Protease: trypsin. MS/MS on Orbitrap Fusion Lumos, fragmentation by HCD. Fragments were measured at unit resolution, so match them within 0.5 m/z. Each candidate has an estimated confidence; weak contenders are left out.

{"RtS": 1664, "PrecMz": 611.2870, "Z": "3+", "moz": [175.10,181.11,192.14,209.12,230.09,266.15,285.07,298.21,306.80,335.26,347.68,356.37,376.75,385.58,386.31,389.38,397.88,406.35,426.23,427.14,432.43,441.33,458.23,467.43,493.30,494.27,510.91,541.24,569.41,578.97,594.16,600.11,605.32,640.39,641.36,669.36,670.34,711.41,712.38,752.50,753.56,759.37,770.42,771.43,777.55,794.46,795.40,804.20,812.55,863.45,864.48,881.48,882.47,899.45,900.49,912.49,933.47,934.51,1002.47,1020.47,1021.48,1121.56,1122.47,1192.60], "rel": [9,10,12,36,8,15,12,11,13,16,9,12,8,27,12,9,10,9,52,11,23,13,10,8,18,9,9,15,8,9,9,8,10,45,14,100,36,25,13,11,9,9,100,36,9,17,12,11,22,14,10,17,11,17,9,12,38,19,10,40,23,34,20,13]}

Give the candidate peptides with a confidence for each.
AHGLNFATSYTGADHNR
Match probability: 0.99
Alternative assignments: none close

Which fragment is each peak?
175.10: y1 | 181.11: a2 | 209.12: b2 | 266.15: b3 | 306.80: y5^2 | 356.37: b7^2 | 426.23: y3 | 427.14: y3 13C | 441.33: b9-18^2 or y12-18^3 | 467.43: y8^2 | 493.30: b5 | 510.91: y9^2 | 541.24: y4 | 605.32: precursor-18^3 | 640.39: b6 | 641.36: b6 13C | 669.36: y6 | 711.41: b7 | 712.38: b7 13C | 770.42: y7 | 771.43: y7 13C | 794.46: b8-18 | 812.55: y15^2 or b8 | 899.45: b9 | 900.49: b9 13C | 933.47: y8 | 934.51: y8 13C | 1020.47: y9 | 1021.48: y9 13C | 1121.56: y10 | 1122.47: y10 13C | 1192.60: y11

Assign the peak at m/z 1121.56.
m/z 1121.56 corresponds to y10, i.e. the last 10 residues (TSYTGADHNR), charge 1+.

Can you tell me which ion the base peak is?
For m/z 669.36, the assignment is y6: the last 6 residues (GADHNR), charge 1+.

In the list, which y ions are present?
y1, y3, y4, y5, y6, y7, y8, y9, y10 and y11.

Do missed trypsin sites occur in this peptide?
Missed sites: 0.